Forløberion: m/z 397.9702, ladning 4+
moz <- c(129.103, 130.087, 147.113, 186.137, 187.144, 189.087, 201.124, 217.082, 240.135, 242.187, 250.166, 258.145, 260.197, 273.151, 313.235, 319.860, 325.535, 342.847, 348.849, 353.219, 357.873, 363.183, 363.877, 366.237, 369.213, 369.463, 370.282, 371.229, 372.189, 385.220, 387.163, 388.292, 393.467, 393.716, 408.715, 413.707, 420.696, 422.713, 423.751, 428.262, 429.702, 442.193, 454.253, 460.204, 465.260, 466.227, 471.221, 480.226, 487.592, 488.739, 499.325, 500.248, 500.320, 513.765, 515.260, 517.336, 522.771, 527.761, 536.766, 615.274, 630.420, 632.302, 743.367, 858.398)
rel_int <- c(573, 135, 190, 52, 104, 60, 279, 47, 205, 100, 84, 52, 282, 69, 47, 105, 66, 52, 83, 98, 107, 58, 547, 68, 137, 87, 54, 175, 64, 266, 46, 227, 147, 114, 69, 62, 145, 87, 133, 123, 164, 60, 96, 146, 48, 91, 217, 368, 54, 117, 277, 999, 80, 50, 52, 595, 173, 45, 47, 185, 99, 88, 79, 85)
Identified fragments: {"y1 +K": 147.113, "y2 +L": 260.197, "y3 +K": 388.292, "y4 +E": 517.336, "y5 +I": 630.420, "y6^2 +T": 366.237, "y7^2 +D": 423.751, "y8^3 +K": 325.535, "y9^3 +D": 363.877, "y11^3 +RD": 454.253, "y12^4 +L": 369.213, "b3 +DLR": 385.220, "b4 +D": 500.248, "b5 +D": 615.274, "b6 +K": 743.367, "b6^2": 372.189, "b7 +D": 858.398, "b7^2": 429.702, "b8^2 +T": 480.226, "b9^2 +I": 536.766, "y1-H2O": 129.103, "y1-NH3": 130.087, "y2-H2O": 242.187, "y3-H2O": 370.282, "y3-NH3^2": 186.137, "y4-H2O": 499.325, "y4-H2O^2": 250.166, "b6-H2O^2": 363.183, "b7-H2O^2": 420.696, "b8-H2O^2": 471.221, "b9-H2O^2": 527.761, "a2": 201.124, "prec-H2O^4": 393.467, "prec-NH3^4": 393.716, "int DT-CO": 189.087, "int DT": 217.082, "int EK-H2O": 240.135, "int EK": 258.145, "int IEK-H2O": 353.219, "int IEK": 371.229, "int RDD": 387.163, "int DKDT": 460.204, "int RDDK": 515.260, "y12^4+i": 369.463}
Peptide candidates:
  DLRDDKDTIEKLK | 0.99
Explained intensity: 83% | Neutral mass: 1587.852 Da

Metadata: Sample from Homo sapiens. Precursor fragmentation: HCD.